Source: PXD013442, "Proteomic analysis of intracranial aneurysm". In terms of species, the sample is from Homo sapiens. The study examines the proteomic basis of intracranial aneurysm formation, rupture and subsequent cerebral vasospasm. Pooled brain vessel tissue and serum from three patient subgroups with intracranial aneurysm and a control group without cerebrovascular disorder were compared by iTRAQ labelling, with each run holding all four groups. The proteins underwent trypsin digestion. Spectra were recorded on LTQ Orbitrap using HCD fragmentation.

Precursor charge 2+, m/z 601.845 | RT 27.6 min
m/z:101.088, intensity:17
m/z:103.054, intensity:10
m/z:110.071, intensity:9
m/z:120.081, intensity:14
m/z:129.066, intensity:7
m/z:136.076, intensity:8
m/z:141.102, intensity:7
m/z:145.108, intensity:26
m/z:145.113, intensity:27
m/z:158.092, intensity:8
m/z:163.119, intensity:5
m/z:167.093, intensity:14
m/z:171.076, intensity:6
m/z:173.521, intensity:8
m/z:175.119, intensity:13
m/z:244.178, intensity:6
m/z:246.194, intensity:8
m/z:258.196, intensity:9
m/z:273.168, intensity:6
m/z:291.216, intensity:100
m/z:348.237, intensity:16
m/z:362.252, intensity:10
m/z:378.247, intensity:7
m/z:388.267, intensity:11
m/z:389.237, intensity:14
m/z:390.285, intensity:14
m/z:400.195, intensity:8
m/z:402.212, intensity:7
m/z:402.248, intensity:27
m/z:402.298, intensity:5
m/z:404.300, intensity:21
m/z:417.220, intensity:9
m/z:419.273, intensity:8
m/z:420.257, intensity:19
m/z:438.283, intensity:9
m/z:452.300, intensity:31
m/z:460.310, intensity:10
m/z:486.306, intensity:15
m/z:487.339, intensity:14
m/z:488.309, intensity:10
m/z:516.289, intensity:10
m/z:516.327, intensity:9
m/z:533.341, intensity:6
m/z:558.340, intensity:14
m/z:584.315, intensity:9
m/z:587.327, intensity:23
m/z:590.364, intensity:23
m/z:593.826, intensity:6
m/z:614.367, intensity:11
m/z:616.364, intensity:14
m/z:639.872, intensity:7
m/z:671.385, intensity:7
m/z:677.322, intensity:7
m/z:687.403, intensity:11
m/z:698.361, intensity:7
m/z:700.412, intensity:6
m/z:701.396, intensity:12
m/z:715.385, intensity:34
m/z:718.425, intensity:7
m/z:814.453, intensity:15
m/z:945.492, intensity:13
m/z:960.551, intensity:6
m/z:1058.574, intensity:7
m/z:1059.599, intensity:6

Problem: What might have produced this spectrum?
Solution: [+144.1021]-LMVQAVNQR
Confidence in the match: almost certain, 99%
Runners-up: none

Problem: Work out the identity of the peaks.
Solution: 158.092: y1-NH3, 175.119: y1, 258.196: b1, 389.237: b2, 400.195: y3-NH3, 417.220: y3, 460.310: a3, 488.309: b3, 516.289: y4, 587.327: y5, 616.364: b4, 687.403: b5, 698.361: y6-NH3, 715.385: y6, 814.453: y7, 945.492: y8